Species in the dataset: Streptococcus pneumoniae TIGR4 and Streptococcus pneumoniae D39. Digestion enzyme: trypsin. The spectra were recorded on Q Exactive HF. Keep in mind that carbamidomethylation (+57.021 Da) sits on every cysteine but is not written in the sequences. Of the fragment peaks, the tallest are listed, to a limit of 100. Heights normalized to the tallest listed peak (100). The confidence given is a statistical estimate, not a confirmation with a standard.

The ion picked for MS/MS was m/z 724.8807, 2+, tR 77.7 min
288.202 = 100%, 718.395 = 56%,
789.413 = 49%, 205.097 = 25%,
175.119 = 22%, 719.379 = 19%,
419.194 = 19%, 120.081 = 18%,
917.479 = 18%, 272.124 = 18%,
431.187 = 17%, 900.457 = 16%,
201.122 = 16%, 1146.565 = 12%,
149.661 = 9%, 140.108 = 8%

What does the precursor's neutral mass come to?
Take the m/z, subtract 1.00728, multiply what remains by 2, and you get 1447.747 Da.

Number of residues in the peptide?
13 residues.

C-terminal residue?
Residue: arginine (R).

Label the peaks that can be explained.
175.119 [y1], 288.202 [y2], 718.395 [y6], 789.413 [y7], 917.479 [y8], 205.097 [b2], 419.194 [b4], 900.457 [y8-NH3], 272.124 [internal-GVD], 120.081 [imm(F)]

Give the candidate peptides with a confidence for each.
FGVDLQAPAFDIR
Confidence: 99%
Not ruled out: -